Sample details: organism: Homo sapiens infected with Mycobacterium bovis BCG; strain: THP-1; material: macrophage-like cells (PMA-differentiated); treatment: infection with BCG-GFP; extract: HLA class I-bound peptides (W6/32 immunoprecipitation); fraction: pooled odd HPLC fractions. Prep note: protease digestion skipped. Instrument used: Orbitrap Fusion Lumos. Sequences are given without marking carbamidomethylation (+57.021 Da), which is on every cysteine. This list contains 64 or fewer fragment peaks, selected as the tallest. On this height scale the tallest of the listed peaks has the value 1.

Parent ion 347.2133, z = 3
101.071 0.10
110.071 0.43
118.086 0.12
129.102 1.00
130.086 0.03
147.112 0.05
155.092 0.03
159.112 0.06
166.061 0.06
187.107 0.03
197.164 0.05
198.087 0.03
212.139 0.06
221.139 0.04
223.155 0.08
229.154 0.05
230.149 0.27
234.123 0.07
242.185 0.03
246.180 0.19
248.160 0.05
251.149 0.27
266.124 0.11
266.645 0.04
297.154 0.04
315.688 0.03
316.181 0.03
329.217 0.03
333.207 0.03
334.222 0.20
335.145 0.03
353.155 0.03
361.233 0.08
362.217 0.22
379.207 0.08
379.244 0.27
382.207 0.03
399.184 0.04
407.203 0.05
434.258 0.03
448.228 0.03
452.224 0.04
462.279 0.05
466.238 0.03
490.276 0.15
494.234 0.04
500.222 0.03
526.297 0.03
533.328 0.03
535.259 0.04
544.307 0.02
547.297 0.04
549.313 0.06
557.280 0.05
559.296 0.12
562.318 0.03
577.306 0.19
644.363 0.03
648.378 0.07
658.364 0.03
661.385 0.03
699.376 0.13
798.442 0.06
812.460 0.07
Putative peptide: KLHQSVTKV, probability 99%
Mods: none
Elemental formula: C46H82N14O13
Backbone bonds with an ion: 5 of 8
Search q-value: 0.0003
Residues whose order the peaks leave open: K1-L2, S5-T7
Ions assigned:
- imm. H, 110.071
- b(3), 379.244
- b(3)-NH3, 362.217
- b(5)-NH3, 577.306
- y(2), 246.180
- b(4)-NH3, 490.276
- y(1), 118.086
- imm. Q, 101.071
- b(3)-H2O, 361.233
- internal-LHQ, 379.207
- y(7), 798.442
- y(2)-NH3, 229.154
- internal-HQSV, 452.224
- internal-HQS, 353.155
- y(6), 661.385
- y(5), 533.328
- y(6)-NH3, 644.363
- internal-LHQS, 466.238
- internal-HQS-H2O, 335.145
- b(2), 242.185
- y(3)-H2O, 329.217